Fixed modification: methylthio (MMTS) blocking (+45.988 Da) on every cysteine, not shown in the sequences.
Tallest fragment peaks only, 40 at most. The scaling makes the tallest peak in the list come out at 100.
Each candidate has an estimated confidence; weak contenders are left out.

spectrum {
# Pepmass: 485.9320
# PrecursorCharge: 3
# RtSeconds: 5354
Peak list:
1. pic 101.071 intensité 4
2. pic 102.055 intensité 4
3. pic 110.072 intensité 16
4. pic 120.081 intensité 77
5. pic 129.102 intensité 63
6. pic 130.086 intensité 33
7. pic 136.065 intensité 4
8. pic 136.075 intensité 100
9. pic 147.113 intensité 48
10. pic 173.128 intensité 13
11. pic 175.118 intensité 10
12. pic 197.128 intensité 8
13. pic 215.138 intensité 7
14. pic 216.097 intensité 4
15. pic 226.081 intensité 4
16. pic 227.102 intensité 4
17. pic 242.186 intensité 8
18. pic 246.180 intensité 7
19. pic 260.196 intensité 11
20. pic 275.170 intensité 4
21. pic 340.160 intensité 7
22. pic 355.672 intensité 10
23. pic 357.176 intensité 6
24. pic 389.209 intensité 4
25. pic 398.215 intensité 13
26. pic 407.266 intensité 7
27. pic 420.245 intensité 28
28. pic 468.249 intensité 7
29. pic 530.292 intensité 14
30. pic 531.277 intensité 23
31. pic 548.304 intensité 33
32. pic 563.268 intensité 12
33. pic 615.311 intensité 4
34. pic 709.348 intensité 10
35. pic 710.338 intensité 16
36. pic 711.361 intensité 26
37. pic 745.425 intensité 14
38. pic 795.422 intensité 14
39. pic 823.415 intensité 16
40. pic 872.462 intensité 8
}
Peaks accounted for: {"136.075": "imm(Y)", "120.081": "imm(F)", "129.102": "y1-H2O", "147.113": "y1", "548.304": "y5", "130.086": "y1-NH3", "420.245": "y4", "711.361": "y6", "531.277": "y5-NH3", "745.425": "b6", "530.292": "y5-H2O", "242.186": "b2", "246.180": "y2", "357.176": "int(IEN)", "101.071": "imm(Q)", "102.055": "imm(E)", "216.097": "int(QS)"}
Candidate: LKIENFYQSSVK (confidence 0.99)
Modified residues: none
Chemical formula: C67H106N16O20
Precursor error: -1.9 ppm
Bond coverage: 6 of 11
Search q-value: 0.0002
Taxon: Saccharomyces cerevisiae
Stretches of unproven order: L1-K2, I3-F6

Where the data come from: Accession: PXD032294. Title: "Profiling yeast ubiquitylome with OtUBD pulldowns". Sample source (organism): Saccharomyces cerevisiae. Sample conditions: material: whole cell lysate, affinity pulldown eluate; medium: YPD; time: mid-exponential phase. Digest: trypsin. Instrument used: Q Exactive.